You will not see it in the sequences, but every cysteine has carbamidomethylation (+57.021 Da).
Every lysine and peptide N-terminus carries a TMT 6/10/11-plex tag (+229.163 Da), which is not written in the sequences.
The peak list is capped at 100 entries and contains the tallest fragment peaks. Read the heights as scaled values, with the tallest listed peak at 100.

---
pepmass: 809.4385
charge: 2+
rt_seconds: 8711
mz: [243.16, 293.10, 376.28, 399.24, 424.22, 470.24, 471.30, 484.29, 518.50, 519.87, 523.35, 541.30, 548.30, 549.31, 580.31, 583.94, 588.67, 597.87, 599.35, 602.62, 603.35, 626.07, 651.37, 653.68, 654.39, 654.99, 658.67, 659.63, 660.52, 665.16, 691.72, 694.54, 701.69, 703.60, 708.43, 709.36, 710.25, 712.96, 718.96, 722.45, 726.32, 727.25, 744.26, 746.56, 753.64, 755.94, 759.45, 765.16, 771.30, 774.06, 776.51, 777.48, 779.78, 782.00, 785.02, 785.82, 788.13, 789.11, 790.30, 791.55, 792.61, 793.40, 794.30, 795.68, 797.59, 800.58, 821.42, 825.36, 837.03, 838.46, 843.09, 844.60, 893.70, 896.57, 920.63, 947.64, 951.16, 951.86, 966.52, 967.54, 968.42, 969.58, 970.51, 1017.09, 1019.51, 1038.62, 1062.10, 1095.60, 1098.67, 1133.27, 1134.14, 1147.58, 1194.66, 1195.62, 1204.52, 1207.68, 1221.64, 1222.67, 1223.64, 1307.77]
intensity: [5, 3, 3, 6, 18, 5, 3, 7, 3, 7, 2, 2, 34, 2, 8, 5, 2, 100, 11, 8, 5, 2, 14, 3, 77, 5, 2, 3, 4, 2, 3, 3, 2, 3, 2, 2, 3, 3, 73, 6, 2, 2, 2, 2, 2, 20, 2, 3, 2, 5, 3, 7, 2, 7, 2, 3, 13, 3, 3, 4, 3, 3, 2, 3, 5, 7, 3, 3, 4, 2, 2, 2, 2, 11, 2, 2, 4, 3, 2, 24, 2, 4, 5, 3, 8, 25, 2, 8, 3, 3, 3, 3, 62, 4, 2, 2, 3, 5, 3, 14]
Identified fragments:
424.22,y3
523.35,y4
580.31,y5
651.37,y6
722.45,y7
1019.51,y10
1147.58,y11
599.35,b3
896.57,b6
967.54,b7
1038.62,b8
1095.60,b9
1194.66,b10
1307.77,b11
293.10,y2-H2O
968.42,b7 M+1
1195.62,b10 M+1
Best candidate: LQQPEAAAGVLEY
Assignment confidence: 0.99
Elemental formula: C70[13C]4H117N16[15N]O23
Mass error: +0.7 ppm
Matched intensity: 28%
Backbone bonds with an ion: 8 of 12
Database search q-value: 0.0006
Measured neutral mass: 1616.862 Da
Cleavage: one end was not made by the enzyme
Residues whose order the peaks leave open: L1-Q2, P4-A6, E12-Y13

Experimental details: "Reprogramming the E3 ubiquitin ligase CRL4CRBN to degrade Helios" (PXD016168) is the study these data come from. The sample under study is from Homo sapiens. Sample conditions: run type: fraction series; strain: Jurkat; material: cells; health: T-cell acute lymphoblastic leukemia cell line; time: 4 hours; tmt channels: vehicle (DMSO) x3, ALV1 1 µM, ALV2 1 µM; fraction: 7. The digest was prepared with trypsin. Fragment spectra were generated by CID and measured on Orbitrap Fusion Lumos. Fragments were measured at unit resolution, so match them within 0.5 m/z.